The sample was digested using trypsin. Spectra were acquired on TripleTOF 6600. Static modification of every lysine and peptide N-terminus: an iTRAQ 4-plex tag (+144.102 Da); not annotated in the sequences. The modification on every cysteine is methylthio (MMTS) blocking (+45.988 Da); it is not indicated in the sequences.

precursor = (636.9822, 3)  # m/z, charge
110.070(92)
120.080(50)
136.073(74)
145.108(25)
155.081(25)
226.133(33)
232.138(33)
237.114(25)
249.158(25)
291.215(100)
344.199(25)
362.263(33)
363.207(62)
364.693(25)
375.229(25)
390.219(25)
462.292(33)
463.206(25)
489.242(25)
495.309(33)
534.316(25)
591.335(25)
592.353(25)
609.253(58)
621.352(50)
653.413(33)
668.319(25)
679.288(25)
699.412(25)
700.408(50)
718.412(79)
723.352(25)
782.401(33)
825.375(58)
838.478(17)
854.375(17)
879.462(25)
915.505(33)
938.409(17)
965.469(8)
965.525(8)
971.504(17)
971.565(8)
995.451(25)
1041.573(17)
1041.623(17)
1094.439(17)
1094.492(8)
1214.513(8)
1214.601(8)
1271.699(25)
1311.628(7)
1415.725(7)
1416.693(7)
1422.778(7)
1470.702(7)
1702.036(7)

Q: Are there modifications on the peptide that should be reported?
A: No.

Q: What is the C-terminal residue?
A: That is lysine (K).

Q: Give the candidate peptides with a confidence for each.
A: SFDDSELGPVPSGWK (highly likely)

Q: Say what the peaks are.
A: 291.215 y1; 718.412 y5; 609.253 b4; 120.080 Imm-F; 621.352 y4; 232.138 b1; 145.108 tag ion; 534.316 y3; 995.451 b8; 938.409 b7; 1415.725 y12